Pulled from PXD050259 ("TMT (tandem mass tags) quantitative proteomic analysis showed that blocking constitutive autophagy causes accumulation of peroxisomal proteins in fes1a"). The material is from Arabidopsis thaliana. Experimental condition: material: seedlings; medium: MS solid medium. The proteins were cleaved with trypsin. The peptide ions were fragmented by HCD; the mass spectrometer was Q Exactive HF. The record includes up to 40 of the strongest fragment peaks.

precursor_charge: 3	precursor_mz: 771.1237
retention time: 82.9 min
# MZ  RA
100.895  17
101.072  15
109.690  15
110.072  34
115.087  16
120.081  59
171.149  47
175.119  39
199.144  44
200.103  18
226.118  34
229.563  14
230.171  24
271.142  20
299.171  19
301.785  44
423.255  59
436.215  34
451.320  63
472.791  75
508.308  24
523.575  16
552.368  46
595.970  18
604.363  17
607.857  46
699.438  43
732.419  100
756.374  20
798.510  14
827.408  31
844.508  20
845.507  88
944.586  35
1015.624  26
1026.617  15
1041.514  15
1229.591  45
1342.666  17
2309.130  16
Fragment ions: imm Q = 101.072 | imm F = 120.081 | int(AQA) = 271.142 | int(VAQ) = 299.171 | y(1)+ = 451.320 | y(2)+ = 552.368 | b(3)+ = 604.363 | y(3)+ = 699.438 | b(5)+ = 732.419 | y(4)+ = 798.510 | b(6)+ = 845.507 | b(7)+ = 944.586 | b(8)+ = 1015.624 | y(6)+ = 1026.617
Call: [+304.2071]-ALDAGIVAQAALDVFTK[+304.2071] 0.99
Calculated mass: 2310.3444 Da
Explained intensity: 42%
Bond coverage: 10 of 16
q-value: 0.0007
Source protein: D-3-phosphoglycerate dehydrogenase 1, chloroplastic (PGDH1, O49485)
Protein positions: 303-319
Organism: Arabidopsis thaliana
Neutral mass: 2310.349 Da
Order taken from the database: A1-D3, A4-G5, Q9-A11, L12-D13